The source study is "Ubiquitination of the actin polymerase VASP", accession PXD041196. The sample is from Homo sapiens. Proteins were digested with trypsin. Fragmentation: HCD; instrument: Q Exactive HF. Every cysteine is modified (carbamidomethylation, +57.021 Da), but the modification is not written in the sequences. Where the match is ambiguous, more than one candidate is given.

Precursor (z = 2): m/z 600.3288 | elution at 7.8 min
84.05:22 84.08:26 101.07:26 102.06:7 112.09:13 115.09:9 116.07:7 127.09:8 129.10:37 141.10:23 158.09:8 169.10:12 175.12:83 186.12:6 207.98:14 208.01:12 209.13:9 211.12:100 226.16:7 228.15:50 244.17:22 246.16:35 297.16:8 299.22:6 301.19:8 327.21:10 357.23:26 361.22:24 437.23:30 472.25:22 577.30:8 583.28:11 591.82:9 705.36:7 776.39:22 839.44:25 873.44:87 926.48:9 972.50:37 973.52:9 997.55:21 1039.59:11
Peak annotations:
175.12: y1
361.22: y3
577.30: y5
705.36: y6
776.39: y7
873.44: y8
437.23: y8++
228.15: b2
327.21: b3
839.44: b8
926.48: b9
158.09: y1-NH3
472.25: y4-H2O
211.12: b2-NH3
299.22: a3
591.82: p-NH3++
141.10: int PA-CO
169.10: int PA
297.16: int PAQ
84.05: immonium E-H2O
101.07: immonium Q
102.06: immonium E
112.09: immonium R-NH3
Candidate: ARVPAQSESVR 99%
Modifications: none
Theoretical neutral mass: 1198.6418 Da
Mass error: +1.0 ppm
Backbone bonds with an ion: 8 of 10
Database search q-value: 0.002
Source protein: Vasodilator-stimulated phosphoprotein (VASP, P50552)
Organism: Homo sapiens
Observed mass: 1198.643 Da
Peptide ends: one end was not made by the enzyme
Order taken from the database: A1-R2, S7-E8